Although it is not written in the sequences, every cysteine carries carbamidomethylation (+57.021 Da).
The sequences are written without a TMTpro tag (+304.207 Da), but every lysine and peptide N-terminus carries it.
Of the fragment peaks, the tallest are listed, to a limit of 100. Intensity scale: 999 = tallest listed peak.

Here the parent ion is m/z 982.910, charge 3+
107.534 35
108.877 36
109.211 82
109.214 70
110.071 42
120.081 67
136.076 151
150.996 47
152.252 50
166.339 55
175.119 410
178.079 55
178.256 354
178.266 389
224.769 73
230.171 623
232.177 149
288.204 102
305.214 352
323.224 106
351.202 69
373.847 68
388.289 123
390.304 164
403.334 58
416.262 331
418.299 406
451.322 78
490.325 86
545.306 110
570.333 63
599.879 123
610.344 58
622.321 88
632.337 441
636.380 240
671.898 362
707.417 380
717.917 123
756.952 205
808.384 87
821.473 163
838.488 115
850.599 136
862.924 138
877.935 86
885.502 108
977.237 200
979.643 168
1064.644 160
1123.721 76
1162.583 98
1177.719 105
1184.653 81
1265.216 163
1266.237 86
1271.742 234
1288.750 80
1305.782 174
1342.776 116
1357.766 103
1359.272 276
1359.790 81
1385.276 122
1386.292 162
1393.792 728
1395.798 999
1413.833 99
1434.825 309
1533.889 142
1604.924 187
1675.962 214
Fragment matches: {"Y immonium": 136.08, "y1": 175.12, "y2": 288.20, "whole tag": 305.21, "a1": 390.30, "y3": 416.26, "b1": 418.30, "b3^2": 490.33, "y4": 545.31, "y5": 632.34, "b5^2": 636.38, "b6^2": 671.90, "b7^2": 707.42, "y9^2": 717.92, "b8^2": 756.95, "b9^2": 821.47, "y12^2": 838.49, "b2": 850.60, "b10^2": 885.50, "prec-NH3^3": 977.24, "b3": 979.64, "y6": 1064.64, "y7": 1177.72, "y16^2": 1265.22, "b14^2": 1266.24, "b5": 1271.74, "y8-NH3": 1288.75, "y8": 1305.78, "b6": 1342.78, "b7": 1413.83, "y9": 1434.83, "y10": 1533.89, "y11": 1604.92, "y12": 1675.96}
Ranked matches:
#1 LKEYEAAVEQLKSEQIR [99%]
PTMs: only the fixed ones
Chemical formula: C113[13C]21H223N27[15N]6O39
Theoretical neutral mass: 2945.7008 Da
Explained intensity: 53%
Bonds covered: 15 of 16
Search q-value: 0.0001
Protein: ATPase family AAA domain-containing protein 3A (Atad3a, Q925I1)
Position in protein: 92-108
Taxon: Mus musculus

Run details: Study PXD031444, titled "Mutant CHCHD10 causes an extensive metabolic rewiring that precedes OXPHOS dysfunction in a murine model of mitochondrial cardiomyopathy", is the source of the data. Source species: Mus musculus. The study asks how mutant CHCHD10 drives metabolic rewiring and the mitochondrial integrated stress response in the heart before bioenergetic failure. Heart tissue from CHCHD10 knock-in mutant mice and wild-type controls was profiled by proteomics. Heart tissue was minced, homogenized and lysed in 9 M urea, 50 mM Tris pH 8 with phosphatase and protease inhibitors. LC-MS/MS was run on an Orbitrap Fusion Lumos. Experimental condition: material: heart. Enzyme used for proteolysis: trypsin. Run on Orbitrap Fusion Lumos, fragmented with HCD.